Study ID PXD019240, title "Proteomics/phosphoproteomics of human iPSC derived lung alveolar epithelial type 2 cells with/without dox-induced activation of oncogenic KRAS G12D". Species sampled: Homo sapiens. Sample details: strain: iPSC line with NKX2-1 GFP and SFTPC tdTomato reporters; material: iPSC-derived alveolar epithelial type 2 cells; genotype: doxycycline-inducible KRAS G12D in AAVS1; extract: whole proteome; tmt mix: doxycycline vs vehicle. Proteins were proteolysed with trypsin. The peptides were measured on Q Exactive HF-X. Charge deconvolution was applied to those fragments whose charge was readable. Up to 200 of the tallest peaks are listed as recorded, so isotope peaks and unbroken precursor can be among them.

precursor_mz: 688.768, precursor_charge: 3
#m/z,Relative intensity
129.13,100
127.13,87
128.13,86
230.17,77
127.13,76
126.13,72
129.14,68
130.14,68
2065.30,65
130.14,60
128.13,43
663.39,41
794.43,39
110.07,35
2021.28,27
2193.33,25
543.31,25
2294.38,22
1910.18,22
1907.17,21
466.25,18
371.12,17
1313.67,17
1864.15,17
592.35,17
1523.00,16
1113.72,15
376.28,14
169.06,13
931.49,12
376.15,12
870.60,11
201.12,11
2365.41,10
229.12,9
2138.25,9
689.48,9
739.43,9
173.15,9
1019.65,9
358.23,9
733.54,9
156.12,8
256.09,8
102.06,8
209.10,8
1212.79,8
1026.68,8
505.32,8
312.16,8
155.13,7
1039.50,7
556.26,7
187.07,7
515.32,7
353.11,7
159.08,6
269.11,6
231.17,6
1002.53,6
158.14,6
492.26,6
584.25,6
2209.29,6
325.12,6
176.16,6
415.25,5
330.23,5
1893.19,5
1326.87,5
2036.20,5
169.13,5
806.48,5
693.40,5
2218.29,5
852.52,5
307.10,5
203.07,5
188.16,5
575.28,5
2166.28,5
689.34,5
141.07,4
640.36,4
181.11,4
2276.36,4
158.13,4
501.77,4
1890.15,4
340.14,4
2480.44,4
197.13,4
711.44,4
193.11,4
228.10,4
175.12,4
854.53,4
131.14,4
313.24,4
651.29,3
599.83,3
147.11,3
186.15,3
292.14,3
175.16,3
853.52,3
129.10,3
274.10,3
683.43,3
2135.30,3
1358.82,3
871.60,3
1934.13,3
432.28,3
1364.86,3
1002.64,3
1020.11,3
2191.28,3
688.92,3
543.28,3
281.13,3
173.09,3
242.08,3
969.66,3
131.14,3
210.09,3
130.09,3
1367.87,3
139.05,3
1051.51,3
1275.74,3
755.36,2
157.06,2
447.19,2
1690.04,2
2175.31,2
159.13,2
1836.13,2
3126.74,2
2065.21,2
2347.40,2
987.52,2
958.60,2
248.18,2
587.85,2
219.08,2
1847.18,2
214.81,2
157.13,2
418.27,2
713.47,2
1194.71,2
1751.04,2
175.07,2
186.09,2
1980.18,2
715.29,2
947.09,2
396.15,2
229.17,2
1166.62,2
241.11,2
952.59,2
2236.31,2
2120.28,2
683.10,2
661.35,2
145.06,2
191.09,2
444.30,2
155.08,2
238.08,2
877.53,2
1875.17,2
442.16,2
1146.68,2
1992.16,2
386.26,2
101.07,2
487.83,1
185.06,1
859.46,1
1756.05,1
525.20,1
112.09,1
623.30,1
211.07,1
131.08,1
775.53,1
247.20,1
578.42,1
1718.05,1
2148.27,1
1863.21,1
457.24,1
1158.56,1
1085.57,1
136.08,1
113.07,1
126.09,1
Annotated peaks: 376.28 is y1+ +K[+229.1629] | 733.54 is y2+ +K[+229.1629] | 870.60 is y3+ +H | 969.66 is y4+ +V | 1026.68 is y5+ +G | 1113.72 is y6+ +S | 1212.79 is y7+ +V | 358.23 is b1+ +[+229.1629]-Q | 415.25 is b2+ +G | 543.31 is b3+ +Q | 640.36 is b4+ +P | 739.43 is b5+ +V | 852.52 is b6+ +L | 1194.71 is b10+ | 1690.04 is y12-NH3+ | 330.23 is a1+ | 515.32 is a3+ | 711.44 is a5+ | 101.07 is immonium Q | 110.07 is immonium H | 230.17 is tag ion | 126.13 is tag reporter | 127.13 is tag reporter | 127.13 is tag reporter | 128.13 is tag reporter | 128.13 is tag reporter | 129.13 is tag reporter | 129.14 is tag reporter | 130.14 is tag reporter | 130.14 is tag reporter | 131.14 is tag reporter | 131.14 is tag reporter | 231.17 is tag ion iso1 | 853.52 is b6+ iso1 | 871.60 is y3+ iso1
Peptide candidates: {"[+229.1629]-QGQPVLVSGVHK[+229.1629]K[+229.1629]": "99%"}
Modifications: a TMT 6/10/11-plex tag on the N-terminus, a TMT 6/10/11-plex tag on K12 and a TMT 6/10/11-plex tag on K13; Bond coverage: 12 of 12; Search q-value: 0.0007; Measured neutral mass: 2063.282 Da; Residues the ladder does not order: none